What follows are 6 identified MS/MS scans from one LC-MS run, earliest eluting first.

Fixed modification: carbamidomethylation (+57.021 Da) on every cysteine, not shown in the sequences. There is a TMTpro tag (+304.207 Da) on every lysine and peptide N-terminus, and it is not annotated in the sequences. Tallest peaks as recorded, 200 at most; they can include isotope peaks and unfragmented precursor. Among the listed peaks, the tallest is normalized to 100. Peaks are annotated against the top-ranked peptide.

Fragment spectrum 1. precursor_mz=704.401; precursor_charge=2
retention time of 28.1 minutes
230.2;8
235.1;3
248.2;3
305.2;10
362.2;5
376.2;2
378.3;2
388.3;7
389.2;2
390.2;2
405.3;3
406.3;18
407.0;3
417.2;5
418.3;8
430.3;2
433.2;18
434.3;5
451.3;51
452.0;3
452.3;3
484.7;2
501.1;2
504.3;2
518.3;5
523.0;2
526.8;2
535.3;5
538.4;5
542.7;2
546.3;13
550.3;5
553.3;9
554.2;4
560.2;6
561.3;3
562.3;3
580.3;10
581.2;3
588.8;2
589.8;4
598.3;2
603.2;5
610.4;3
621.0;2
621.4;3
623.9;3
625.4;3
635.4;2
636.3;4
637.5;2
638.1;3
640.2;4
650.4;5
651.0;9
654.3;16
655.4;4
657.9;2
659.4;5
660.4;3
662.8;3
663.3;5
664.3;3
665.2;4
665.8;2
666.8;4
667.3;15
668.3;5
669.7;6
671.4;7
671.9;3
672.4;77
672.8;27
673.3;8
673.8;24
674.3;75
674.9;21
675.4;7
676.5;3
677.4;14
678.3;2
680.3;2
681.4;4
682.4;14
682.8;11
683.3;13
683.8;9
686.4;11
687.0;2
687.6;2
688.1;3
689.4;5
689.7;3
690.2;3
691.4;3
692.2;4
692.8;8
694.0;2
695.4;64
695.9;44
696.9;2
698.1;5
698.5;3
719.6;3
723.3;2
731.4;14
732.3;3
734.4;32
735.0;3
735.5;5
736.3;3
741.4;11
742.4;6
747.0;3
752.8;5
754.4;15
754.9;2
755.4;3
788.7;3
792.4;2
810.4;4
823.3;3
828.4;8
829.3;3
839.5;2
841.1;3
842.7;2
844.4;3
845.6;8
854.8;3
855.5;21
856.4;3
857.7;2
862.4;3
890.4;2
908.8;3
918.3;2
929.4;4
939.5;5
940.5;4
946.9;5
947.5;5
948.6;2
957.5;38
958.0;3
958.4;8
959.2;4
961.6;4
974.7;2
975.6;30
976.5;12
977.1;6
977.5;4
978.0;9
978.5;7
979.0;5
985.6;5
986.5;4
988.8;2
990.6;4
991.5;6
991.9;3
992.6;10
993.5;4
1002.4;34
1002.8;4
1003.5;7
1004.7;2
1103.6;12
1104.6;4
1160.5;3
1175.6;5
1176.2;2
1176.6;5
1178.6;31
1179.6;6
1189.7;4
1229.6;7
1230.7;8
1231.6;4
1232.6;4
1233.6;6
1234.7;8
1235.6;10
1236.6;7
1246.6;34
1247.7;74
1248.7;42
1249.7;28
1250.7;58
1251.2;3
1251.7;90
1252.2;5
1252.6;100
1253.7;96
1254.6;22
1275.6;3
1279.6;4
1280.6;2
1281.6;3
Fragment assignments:
precursor-H2O²⁺: 695.4
y1: 451.3
b6: 957.5
y6: 1002.4
y5: 855.5
y1-H2O: 433.2
b1: 406.3
b3: 654.3
y4: 754.4
y3: 667.3
b4: 741.4
y2: 580.3
b2: 553.3
b5: 828.4
b4 M+1: 742.4
y3 M+1: 668.3
b6-H2O: 939.5
b5-H2O: 810.4
b3 M+1: 655.4
b2 M+1: 554.2
y5 M+1: 856.4
y2 M+1: 581.2
b5 M+1: 829.3
Peptide call: TFTSSEK
Probability correct: 0.99
Close rivals: none in contention

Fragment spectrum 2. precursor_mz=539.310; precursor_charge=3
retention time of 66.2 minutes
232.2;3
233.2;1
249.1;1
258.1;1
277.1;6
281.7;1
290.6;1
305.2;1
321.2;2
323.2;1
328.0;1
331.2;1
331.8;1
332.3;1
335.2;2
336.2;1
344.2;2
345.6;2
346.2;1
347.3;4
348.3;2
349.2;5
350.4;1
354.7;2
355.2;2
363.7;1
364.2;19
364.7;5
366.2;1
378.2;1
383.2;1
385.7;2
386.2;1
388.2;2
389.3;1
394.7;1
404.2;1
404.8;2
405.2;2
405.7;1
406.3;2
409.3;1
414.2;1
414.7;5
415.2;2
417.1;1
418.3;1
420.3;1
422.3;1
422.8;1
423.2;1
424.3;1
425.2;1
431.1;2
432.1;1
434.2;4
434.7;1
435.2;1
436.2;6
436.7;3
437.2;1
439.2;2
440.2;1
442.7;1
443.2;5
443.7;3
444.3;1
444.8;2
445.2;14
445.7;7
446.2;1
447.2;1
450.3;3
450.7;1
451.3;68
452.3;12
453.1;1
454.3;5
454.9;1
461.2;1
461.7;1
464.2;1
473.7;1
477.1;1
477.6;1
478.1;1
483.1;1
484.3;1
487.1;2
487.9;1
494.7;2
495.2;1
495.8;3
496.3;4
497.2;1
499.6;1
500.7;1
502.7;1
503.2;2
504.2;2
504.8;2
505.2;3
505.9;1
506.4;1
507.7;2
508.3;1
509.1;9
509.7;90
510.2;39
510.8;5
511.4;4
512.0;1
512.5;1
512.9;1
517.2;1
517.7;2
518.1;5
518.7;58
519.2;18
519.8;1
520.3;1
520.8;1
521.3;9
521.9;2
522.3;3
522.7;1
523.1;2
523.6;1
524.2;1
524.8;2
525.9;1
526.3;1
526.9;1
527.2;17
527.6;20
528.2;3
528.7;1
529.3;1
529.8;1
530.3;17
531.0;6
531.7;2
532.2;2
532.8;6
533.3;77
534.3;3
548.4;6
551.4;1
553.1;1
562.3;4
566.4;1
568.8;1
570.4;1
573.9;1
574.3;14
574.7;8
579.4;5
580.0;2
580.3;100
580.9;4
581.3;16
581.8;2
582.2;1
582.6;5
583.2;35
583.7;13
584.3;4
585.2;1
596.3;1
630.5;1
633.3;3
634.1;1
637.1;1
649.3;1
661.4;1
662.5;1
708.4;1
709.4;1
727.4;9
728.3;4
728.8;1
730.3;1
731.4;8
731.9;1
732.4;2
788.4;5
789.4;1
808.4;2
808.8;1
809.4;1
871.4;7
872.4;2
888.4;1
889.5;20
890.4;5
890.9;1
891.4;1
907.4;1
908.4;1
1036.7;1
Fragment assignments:
y2: 580.3
b7-H2O²⁺: 509.7
b2: 533.3
y1: 451.3
b7²⁺: 518.7
b8²⁺: 583.2
b6: 889.5
y3²⁺: 364.2
b6²⁺: 445.2
b8-H2O²⁺: 574.3
y1 M+1: 452.3
y3: 727.4
b4: 731.4
b6-H2O: 871.4
y5²⁺: 443.2
b5: 788.4
b6 M+1: 890.4
y4²⁺: 414.7
y3 M+1: 728.3
y2-H2O: 562.3
b2 M+1: 534.3
b6-H2O M+1: 872.4
b5 M+1: 789.4
Peptide call: LDPTGTFEK
Probability correct: 0.99
Close rivals: none in contention

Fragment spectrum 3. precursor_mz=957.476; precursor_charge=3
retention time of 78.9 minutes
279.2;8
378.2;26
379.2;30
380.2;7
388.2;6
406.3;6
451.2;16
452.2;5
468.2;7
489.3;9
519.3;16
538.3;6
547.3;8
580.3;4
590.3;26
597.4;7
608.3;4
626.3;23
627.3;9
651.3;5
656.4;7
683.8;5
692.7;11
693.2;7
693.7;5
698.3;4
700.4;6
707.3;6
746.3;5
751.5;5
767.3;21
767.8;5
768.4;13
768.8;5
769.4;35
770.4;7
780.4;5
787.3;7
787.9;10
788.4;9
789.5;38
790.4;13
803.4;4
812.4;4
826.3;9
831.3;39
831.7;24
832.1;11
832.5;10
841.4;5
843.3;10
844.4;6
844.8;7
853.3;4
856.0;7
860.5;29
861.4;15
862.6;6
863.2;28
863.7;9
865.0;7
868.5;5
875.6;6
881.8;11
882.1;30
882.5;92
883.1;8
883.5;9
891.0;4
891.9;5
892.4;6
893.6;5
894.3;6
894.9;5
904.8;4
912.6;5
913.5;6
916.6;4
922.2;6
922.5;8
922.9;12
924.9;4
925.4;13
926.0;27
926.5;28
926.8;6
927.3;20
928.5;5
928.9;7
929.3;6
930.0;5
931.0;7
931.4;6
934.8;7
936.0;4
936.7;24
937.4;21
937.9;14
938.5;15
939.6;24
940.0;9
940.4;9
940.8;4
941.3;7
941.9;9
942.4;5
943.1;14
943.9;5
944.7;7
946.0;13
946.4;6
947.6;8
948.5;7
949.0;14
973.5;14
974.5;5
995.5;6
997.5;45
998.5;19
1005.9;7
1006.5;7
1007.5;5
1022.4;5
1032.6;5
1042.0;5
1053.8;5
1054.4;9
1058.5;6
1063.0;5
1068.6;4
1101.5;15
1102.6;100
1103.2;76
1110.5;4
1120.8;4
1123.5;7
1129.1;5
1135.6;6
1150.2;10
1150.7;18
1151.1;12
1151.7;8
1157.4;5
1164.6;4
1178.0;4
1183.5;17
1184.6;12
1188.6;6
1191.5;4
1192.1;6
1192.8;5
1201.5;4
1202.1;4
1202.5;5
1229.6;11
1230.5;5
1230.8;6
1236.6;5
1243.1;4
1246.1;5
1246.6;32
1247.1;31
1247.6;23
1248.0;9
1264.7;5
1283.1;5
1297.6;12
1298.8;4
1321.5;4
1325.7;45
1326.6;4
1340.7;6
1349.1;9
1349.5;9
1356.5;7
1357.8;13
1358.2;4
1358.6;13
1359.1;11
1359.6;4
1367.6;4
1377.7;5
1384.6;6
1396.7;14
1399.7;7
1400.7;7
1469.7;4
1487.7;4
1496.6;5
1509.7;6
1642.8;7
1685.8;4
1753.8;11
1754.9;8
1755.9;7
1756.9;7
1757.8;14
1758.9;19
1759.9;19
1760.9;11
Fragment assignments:
b5: 882.5
y11-NH3: 1325.7
b6: 997.5
y6: 789.5
b4: 769.4
y7: 860.5
y5: 626.3
y17²⁺: 937.4
b6 M+1: 998.5
b8: 1183.5
y9: 1101.5
y7 M+1: 861.4
y8: 973.5
y6 M+1: 790.4
b8 M+1: 1184.6
b9: 1297.6
y10: 1229.6
y4: 489.3
b7: 1054.4
y5 M+1: 627.3
b1: 468.2
b2: 597.4
b4 M+1: 770.4
y12: 1399.7
y12 M+1: 1400.7
y12²⁺: 700.4
y3: 388.2
b10: 1384.6
y10 M+1: 1230.5
y8 M+1: 974.5
b10-NH3: 1367.6
y11-NH3 M+1: 1326.6
y22²⁺: 1202.1
b3: 698.3
b19²⁺: 1191.5
Peptide call: YETALDGENSSGLQQLAYHTVNR
Probability correct: 0.99
Close rivals: none in contention

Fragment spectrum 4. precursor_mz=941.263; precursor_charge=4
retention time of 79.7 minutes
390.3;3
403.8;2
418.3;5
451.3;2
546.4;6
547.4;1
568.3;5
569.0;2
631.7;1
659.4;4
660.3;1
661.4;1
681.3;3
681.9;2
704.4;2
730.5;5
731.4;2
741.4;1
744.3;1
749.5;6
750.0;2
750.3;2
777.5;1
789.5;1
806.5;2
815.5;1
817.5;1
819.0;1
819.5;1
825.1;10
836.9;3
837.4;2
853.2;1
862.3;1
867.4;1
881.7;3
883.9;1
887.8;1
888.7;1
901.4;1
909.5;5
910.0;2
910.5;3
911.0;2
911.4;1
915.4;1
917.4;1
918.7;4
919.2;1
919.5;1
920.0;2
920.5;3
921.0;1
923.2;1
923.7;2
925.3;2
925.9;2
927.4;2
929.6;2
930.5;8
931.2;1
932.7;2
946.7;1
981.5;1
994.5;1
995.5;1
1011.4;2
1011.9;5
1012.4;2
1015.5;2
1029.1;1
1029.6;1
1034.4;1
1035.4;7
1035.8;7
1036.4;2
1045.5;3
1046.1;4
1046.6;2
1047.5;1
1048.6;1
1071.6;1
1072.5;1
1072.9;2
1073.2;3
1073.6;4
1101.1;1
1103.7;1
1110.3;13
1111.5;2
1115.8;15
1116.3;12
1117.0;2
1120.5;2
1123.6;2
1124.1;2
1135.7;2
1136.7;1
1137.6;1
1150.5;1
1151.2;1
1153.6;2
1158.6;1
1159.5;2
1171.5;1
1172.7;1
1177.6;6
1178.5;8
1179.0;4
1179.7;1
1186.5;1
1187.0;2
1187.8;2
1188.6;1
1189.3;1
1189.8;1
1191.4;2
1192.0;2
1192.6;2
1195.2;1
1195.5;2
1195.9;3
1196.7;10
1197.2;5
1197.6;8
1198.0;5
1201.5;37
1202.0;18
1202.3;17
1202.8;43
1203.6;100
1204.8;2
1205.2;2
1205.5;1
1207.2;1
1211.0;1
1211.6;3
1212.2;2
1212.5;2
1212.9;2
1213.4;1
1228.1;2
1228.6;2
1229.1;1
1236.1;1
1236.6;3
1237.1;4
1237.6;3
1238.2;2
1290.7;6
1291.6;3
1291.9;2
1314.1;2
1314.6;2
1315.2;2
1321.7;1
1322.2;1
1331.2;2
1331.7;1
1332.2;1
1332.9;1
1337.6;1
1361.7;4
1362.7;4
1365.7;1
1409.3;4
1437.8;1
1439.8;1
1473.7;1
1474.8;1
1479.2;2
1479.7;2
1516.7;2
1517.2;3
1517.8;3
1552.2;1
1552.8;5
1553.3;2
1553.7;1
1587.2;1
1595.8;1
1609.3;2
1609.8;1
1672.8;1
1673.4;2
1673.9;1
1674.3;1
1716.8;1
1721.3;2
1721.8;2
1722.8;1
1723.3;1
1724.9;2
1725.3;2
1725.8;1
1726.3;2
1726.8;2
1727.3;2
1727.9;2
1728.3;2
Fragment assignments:
b20²⁺: 1201.5
y28³⁺: 1115.8
y19³⁺: 825.1
b28³⁺: 1196.7
b2: 546.4
b10: 1290.7
b9: 1177.6
b1: 418.3
b4: 730.5
y9: 1361.7
b3: 659.4
y9 M+1: 1362.7
y16²⁺: 1045.5
a1: 390.3
b10 M+1: 1291.6
y19²⁺: 1236.6
y4: 806.5
b4 M+1: 731.4
b3 M+1: 660.3
b2 M+1: 547.4
Peptide call: IQIASESSGIPERPCVLTGTPESIEQAKR
Probability correct: 0.99
Close rivals: none in contention

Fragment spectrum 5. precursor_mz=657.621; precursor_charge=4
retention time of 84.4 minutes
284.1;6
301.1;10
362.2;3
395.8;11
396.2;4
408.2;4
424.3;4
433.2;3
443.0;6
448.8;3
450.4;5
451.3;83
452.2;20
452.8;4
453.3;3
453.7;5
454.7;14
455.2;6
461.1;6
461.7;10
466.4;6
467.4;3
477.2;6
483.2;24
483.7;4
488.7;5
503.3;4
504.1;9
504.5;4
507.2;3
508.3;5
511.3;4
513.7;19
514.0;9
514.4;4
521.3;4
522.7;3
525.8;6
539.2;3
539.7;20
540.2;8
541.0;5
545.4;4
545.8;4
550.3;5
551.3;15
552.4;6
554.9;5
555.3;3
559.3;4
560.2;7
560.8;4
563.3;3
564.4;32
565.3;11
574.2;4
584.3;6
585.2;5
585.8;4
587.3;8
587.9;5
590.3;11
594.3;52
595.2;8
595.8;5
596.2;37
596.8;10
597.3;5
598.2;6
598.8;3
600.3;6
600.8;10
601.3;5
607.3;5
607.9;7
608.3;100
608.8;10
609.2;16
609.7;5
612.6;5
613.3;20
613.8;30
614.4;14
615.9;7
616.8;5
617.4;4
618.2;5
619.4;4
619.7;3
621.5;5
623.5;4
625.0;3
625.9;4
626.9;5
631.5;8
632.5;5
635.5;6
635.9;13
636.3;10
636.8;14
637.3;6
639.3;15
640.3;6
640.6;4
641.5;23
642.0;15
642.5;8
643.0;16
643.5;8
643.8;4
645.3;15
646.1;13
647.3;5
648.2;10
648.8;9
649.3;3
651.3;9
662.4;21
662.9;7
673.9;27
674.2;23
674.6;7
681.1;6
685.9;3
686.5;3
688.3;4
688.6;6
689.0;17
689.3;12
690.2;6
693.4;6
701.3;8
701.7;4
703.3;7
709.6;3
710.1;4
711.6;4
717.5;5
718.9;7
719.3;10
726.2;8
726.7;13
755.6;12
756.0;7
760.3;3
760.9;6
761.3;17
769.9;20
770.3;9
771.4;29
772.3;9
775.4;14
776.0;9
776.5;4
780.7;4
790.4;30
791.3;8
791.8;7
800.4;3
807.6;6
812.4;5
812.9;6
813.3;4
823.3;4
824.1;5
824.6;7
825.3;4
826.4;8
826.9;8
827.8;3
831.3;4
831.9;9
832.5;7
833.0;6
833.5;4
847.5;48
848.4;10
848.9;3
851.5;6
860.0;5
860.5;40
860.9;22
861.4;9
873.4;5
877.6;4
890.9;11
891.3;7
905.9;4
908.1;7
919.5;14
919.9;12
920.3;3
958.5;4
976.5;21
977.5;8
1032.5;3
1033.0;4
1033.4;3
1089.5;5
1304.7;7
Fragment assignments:
b3: 608.3
y1: 451.3
b13³⁺: 594.3
y5: 847.5
y13²⁺: 860.5
b8²⁺: 596.2
y2: 564.4
y4: 790.4
b4: 771.4
b6²⁺: 483.2
y6: 976.5
y9²⁺: 662.4
b11²⁺: 769.9
b7²⁺: 539.7
y1 M+1: 452.2
b14²⁺: 919.5
y11²⁺: 775.4
b5²⁺: 454.7
b3-H2O: 590.3
b13²⁺: 890.9
y4²⁺: 395.8
y2 M+1: 565.3
y5 M+1: 848.4
b4 M+1: 772.3
y12²⁺: 831.9
b12²⁺: 826.4
y6 M+1: 977.5
y4 M+1: 791.3
b9: 1304.7
y3: 693.4
Peptide call: STDYHGLLLPHIEGPEIK
Probability correct: 0.99
Close rivals: none in contention

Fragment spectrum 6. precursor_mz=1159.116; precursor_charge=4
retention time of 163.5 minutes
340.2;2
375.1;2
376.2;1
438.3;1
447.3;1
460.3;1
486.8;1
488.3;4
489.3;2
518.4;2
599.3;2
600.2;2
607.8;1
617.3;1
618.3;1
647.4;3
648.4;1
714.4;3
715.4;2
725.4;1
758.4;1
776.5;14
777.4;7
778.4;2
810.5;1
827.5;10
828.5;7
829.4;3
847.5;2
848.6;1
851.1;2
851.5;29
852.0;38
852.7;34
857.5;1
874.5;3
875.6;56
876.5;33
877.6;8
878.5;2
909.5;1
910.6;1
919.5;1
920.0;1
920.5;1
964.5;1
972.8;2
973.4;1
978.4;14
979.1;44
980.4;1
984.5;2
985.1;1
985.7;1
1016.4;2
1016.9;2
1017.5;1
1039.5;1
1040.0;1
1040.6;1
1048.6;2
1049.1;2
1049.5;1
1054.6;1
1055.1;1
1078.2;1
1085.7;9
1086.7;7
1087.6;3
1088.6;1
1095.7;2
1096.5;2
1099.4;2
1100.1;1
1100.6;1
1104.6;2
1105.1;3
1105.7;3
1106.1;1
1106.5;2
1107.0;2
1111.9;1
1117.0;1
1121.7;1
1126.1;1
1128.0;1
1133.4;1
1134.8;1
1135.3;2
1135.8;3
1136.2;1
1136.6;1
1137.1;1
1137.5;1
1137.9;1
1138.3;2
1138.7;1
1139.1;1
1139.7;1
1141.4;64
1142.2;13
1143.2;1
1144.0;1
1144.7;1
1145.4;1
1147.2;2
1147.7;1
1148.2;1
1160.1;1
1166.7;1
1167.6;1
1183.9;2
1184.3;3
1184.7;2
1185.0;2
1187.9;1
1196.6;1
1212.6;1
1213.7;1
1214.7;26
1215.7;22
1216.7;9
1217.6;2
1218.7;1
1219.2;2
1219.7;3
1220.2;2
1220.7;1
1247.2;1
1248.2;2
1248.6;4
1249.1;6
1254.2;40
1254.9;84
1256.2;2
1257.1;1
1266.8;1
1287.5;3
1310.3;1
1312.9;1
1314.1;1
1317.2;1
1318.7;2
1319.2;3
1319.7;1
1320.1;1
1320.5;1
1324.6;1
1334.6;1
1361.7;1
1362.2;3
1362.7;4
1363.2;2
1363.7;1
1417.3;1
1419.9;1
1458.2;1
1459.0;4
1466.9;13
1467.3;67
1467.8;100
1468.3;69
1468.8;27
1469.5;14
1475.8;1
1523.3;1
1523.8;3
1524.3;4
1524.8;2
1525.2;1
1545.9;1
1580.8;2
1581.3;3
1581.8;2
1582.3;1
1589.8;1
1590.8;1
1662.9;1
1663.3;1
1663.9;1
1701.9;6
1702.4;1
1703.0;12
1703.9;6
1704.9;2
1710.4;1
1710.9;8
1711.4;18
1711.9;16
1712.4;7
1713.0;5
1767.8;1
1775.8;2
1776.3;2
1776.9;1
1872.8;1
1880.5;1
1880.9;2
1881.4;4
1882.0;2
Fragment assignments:
b6: 875.6
y23²⁺: 1254.2
y7: 852.7
b6 M+1: 876.5
b13²⁺: 851.5
b9: 1214.7
b9 M+1: 1215.7
b5: 776.5
y27³⁺: 978.4
y27²⁺: 1466.9
b8: 1085.7
y31²⁺: 1710.9
b8 M+1: 1086.7
b5 M+1: 777.4
b13: 1701.9
b4: 647.4
b4 M+1: 648.4
Peptide call: AAAEEVPIEPYNIPLSQAEVIQEGSDVTLVAWGTQVHVIR
Probability correct: 0.90
Close rivals: none in contention

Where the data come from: This sample is of Homo sapiens origin. Recorded for this sample: strain: Ramos; material: cells; extract: streptavidin enrichment of probe-labelled proteins (protein-directed ABPP); method: TMT multiplex, MS3, Orbitrap; multiplexed conditions: DMSO or competitors FWG-1A, FWG-1B, FWG-2A, FWG-2B (50 µM, 3 h) followed by alkyne probes FWG-3A, FWG-3B, FWG-4A, FWG-4B (10 µM, 1 h); fraction: 07. For digestion, trypsin was used. The fragments were produced by CID. The fragment scans are low resolution (about ±0.5 m/z).